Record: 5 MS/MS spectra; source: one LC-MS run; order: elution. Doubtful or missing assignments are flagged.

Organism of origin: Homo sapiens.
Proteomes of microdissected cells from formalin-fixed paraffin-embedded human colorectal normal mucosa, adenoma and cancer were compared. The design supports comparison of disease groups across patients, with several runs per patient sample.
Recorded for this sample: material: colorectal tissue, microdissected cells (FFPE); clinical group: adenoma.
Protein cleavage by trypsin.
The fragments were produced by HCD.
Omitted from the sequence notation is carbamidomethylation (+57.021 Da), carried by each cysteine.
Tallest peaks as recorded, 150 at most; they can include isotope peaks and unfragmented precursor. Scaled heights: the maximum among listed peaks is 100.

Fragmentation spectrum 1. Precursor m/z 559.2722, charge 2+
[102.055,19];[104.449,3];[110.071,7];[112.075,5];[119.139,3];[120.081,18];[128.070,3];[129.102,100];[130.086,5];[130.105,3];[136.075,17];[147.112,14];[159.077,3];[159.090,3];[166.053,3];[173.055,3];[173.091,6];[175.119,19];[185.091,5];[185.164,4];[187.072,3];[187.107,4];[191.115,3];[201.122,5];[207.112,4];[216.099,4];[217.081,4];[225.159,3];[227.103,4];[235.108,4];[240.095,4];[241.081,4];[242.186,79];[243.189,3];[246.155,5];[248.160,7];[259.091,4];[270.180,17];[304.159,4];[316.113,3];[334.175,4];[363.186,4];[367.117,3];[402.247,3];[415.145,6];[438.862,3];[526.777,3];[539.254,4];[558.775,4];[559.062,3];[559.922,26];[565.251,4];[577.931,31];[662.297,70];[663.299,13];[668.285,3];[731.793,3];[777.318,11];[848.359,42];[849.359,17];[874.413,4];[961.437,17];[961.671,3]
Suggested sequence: [Carbamyl]-ILADPSDDTK
Assignment confidence: almost certain, 99%
Runners-up: none
Precursor error: -0.0 ppm
Taxon: Homo sapiens
Residues the ladder does not order: P5-D7
Fragment matches: 147.11 y1, 248.16 y2, 363.19 y3, 662.30 y6, 777.32 y7, 848.36 y8, 961.44 y9, 270.18 b2, 130.09 y1-17, 129.10 a1, 242.19 a2, 159.08 int. AD-28, 185.09 int. PS, 187.07 int. AD, 217.08 int. DT, 415.15 int. DPSD, 130.11 a1 M+1, 243.19 a2 M+1, 663.30 y6 M+1, 849.36 y8 M+1

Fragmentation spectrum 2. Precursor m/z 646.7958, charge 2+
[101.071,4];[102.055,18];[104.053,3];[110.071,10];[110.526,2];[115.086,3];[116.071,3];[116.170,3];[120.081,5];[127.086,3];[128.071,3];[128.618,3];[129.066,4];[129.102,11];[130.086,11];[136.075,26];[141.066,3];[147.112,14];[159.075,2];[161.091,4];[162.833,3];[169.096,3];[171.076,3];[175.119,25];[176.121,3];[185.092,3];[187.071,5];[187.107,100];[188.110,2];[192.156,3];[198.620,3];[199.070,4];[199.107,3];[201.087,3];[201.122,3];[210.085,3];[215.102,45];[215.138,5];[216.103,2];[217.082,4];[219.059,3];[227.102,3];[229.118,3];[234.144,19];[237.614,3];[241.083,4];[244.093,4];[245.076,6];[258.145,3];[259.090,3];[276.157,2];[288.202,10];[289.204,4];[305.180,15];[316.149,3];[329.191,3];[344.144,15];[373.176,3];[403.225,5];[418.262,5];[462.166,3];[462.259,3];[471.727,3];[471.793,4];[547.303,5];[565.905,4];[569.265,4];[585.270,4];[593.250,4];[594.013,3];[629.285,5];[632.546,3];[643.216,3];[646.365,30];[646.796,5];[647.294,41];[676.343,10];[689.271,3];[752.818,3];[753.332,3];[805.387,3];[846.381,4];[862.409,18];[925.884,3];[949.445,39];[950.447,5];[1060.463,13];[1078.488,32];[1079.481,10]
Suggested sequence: N[Deamidated]VESGEEELASK
Assignment confidence: almost certain, 99%
Runners-up: none
Precursor error: -0.7 ppm
Taxon: Homo sapiens
Residues the ladder does not order: N1-V2
Fragment matches: 147.11 y1, 234.14 y2, 305.18 y3, 418.26 y4, 547.30 y5, 676.34 y6, 805.39 y7, 862.41 y8, 949.45 y9, 1078.49 y10, 215.10 b2, 344.14 b3, 129.10 y1-18, 130.09 y1-17, 1060.46 y10-18, 187.11 a2, 316.15 a3, 646.80 p^2, 141.07 int. AS-18, 159.08 int. AS, 187.07 int. GE, 199.07 int. ES-18, 201.12 int. VE-28, 217.08 int. ES, 229.12 int. VE, 241.08 int. EE-18, 259.09 int. EE, 102.06 Imm-E, 188.11 a2 M+1, 950.45 y9 M+1

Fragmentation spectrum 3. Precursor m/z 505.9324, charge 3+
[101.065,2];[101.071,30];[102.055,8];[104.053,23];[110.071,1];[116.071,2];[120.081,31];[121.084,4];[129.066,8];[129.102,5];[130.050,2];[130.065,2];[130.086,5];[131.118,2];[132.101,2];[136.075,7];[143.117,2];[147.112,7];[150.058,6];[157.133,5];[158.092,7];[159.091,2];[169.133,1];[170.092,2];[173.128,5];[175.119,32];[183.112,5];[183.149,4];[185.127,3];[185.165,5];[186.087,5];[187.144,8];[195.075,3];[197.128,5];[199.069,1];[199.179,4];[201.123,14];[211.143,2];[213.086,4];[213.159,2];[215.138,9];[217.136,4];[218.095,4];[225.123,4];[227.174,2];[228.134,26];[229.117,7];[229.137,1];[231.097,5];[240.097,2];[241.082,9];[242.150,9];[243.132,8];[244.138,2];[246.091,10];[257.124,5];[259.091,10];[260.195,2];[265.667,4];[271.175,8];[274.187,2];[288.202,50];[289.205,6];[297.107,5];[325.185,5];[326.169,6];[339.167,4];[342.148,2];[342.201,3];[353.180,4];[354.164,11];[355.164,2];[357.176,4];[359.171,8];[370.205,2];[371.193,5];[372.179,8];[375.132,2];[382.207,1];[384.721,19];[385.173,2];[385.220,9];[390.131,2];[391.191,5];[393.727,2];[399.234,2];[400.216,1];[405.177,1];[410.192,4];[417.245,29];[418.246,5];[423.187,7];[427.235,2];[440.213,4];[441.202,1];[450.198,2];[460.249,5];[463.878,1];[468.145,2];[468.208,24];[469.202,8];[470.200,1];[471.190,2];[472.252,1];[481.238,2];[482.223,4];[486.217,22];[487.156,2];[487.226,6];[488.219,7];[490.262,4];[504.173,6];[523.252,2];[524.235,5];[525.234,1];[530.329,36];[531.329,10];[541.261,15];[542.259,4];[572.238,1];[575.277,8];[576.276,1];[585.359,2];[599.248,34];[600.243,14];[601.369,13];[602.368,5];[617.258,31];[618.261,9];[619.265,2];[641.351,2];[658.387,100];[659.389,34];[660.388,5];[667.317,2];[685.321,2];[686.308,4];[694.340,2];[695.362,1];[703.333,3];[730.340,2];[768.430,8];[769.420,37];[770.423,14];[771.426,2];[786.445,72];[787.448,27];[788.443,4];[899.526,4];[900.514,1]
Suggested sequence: EELNMIQGALELR
Assignment confidence: almost certain, 99%
Runners-up: none
Precursor error: -0.6 ppm
Taxon: Homo sapiens
Residues the ladder does not order: none
Fragment matches: 175.12 y1, 288.20 y2, 417.25 y3, 530.33 y4, 265.67 y4^2, 601.37 y5, 658.39 y6, 786.45 y7, 393.73 y7^2, 899.53 y8, 382.21 y10^3, 259.09 b2, 372.18 b3, 486.22 b4, 617.26 b5, 730.34 b6, 158.09 y1-17, 271.18 y2-17, 399.23 y3-18, 400.22 y3-17, 768.43 y7-18, 769.42 y7-17, 384.72 y7-18^2, 241.08 b2-18, 354.16 b3-18, 468.21 b4-18, 599.25 b5-18, 102.06 a1, 231.10 a2, 129.07 int. GA, 157.13 int. AL-28, 185.13 int. AL, 186.09 int. QG, 215.14 int. EL-28, 218.10 int. NM-28, 225.12 int. EL-18, 228.13 int. LN, 242.15 int. IQ, 243.13 int. EL, 246.09 int. NM, 257.12 int. QGA, 339.17 int. ELN-18, 357.18 int. ELN, 359.17 int. LNM, 370.21 int. IQGA, 371.19 int. GALE, 488.22 int. ELNM, 101.07 Imm-Q, 104.05 Imm-M, 229.14 int. LN M+1, 244.14 int. EL M+1, 289.21 y2 M+1, 355.16 b3-18 M+1, 385.22 y7-18^2 M+1, 418.25 y3 M+1, 531.33 y4 M+1, 602.37 y5 M+1, 618.26 b5 M+1, 619.27 b5 M+2, 659.39 y6 M+1, 660.39 y6 M+2, 770.42 y7-17 M+1, 771.43 y7-17 M+2, 787.45 y7 M+1

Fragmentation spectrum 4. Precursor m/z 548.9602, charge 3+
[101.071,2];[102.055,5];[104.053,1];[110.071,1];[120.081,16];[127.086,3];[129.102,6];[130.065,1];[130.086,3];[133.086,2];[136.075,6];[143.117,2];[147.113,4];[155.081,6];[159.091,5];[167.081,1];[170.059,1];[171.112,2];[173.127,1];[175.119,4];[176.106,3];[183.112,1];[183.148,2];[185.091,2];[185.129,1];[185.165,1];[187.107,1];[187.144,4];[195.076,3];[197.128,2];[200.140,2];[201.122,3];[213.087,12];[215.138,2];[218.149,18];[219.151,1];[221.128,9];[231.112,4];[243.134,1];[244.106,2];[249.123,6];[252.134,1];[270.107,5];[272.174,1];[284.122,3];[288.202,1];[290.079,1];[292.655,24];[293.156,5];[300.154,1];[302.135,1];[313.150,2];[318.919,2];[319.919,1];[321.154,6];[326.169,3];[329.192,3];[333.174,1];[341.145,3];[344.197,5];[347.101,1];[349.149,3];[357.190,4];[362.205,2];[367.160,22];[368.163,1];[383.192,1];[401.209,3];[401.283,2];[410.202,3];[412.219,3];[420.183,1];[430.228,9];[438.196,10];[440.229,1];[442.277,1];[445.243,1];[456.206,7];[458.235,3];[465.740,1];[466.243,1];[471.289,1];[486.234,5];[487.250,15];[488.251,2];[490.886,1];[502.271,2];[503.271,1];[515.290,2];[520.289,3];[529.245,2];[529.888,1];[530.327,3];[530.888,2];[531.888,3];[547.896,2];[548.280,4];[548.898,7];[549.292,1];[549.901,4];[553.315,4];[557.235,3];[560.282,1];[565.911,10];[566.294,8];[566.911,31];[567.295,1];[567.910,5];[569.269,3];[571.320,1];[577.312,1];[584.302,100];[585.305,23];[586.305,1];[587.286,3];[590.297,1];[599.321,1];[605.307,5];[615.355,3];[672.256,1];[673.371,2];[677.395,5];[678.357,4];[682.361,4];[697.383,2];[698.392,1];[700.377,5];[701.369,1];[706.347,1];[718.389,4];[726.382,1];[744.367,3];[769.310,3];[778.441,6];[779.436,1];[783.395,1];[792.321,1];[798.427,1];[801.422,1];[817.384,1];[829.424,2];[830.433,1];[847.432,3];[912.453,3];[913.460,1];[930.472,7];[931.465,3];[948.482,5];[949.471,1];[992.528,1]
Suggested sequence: FTLWGLETIPGPDAK
Assignment confidence: almost certain, 99%
Runners-up: none
Precursor error: +1.7 ppm
Taxon: Homo sapiens
Residues the ladder does not order: F1-T2, W4-G5
Fragment matches: 147.11 y1, 218.15 y2, 333.17 y3, 430.23 y4, 487.25 y5, 584.30 y6, 292.66 y6^2, 697.38 y7, 798.43 y8, 249.12 b2, 362.21 b3, 605.31 b5, 718.39 b6, 847.43 b7, 948.48 b8, 129.10 y1-18, 130.09 y1-17, 200.14 y2-18, 201.12 y2-17, 412.22 y4-18, 566.29 y6-18, 231.11 b2-18, 344.20 b3-18, 700.38 b6-18, 829.42 b7-18, 930.47 b8-18, 221.13 a2, 577.31 a5, 127.09 int. PG-28, 143.12 int. GL-28, 155.08 int. PG, 171.11 int. GL, 185.09 int. PD-28, 187.14 int. TL-28, 197.13 int. TL-18, 213.09 int. PD, 215.14 int. TL, 243.13 int. LE, 244.11 int. WG, 252.13 int. PGP, 270.11 int. GPD, 284.12 int. PDA, 300.15 int. GLE, 341.15 int. GPDA, 357.19 int. LWG, 367.16 int. PGPD, 438.20 int. PGPDA, 458.24 int. TLWG, 486.23 int. WGLE, 102.06 Imm-E, 120.08 Imm-F, 159.09 Imm-W, 219.15 y2 M+1, 293.16 y6^2 M+1, 368.16 int. PGPD M+1, 488.25 y5 M+1, 567.30 y6-18 M+1, 585.31 y6 M+1, 586.31 y6 M+2, 698.39 y7 M+1, 830.43 b7-18 M+1

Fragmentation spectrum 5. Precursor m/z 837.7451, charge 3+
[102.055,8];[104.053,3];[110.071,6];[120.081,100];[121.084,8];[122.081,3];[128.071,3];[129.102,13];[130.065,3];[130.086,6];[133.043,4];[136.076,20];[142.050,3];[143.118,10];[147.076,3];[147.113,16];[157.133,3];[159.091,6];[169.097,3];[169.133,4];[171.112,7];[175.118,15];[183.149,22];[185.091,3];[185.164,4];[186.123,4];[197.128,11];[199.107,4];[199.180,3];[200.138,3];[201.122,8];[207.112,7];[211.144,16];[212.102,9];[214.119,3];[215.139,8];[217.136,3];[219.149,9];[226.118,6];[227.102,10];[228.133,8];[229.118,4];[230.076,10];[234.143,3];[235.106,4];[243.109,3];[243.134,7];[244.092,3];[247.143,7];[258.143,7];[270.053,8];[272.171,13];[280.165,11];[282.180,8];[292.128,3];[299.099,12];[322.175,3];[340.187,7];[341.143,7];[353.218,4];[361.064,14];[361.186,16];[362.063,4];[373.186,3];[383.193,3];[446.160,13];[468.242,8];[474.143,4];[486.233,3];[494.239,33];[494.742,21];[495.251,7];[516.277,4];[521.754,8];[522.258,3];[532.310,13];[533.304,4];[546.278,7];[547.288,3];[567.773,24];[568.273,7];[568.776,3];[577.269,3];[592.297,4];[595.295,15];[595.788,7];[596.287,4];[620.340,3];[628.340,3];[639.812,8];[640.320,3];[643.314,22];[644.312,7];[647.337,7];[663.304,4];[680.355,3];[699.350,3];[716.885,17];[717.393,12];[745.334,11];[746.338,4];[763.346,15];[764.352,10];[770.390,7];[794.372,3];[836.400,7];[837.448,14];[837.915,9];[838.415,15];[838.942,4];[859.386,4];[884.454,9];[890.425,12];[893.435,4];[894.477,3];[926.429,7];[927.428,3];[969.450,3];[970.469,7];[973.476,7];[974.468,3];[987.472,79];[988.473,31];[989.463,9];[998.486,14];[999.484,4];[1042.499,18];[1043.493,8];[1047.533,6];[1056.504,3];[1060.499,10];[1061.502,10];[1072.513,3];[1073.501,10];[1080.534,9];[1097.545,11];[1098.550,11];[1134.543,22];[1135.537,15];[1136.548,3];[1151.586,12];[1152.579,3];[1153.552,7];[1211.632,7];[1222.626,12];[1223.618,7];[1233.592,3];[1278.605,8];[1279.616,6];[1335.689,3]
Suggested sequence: GIGMGM[Oxidation]TVPISFAVFPNEDGSLQK
Assignment confidence: about even, 60%
Runners-up: GIGM[Oxidation]GMTVPISFAVFPNEDGSLQK (about even, 40%)
Localization is not certain.
Taxon: Homo sapiens
Fragment matches (best match): 147.11 y1, 532.31 y5, 647.34 y6, 890.43 y8, 987.47 y9, 494.24 y9^2, 1134.54 y10, 567.77 y10^2, 1233.59 y11, 171.11 b2, 228.13 b3, 763.35 b8, 973.48 b10, 1060.50 b11, 1278.61 b13, 129.10 y1-18, 130.09 y1-17, 258.14 y2-17, 969.45 y9-18, 699.35 b8-64, 745.33 b8-18, 1042.50 b11-18, 143.12 a2, 200.14 a3, 341.14 int. PNE, 516.28 int. PISFA, 102.06 Imm-E, 104.05 Imm-M, 120.08 Imm-F, 121.08 Imm-F M+1, 494.74 y9^2 M+1, 568.27 y10^2 M+1, 568.78 y10^2 M+2, 746.34 b8-18 M+1, 764.35 b8 M+1, 988.47 y9 M+1, 1043.49 b11-18 M+1, 1061.50 b11 M+1, 1135.54 y10 M+1, 1136.55 y10 M+2, 1279.62 b13 M+1